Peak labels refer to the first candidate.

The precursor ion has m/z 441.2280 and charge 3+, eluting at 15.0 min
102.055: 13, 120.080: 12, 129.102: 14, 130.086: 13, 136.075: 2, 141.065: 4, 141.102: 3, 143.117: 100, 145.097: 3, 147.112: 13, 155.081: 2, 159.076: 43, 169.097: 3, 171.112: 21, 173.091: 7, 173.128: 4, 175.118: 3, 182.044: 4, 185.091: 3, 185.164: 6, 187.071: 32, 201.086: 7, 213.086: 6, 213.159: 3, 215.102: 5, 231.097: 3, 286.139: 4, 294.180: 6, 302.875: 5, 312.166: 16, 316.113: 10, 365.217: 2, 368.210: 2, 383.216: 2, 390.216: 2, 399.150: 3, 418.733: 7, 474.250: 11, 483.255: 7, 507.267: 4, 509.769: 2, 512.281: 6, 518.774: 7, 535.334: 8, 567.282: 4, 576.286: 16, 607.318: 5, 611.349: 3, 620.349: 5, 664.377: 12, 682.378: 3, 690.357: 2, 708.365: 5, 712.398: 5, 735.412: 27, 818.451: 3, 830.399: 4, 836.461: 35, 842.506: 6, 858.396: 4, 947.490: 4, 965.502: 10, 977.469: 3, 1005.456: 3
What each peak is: -
Peptide matches: no reliable match

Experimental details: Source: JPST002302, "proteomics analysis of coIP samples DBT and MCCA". Sample species: Mus musculus. The peptides result from digestion with trypsin. Mass spectrometer: Q Exactive. Fragmentation method: HCD.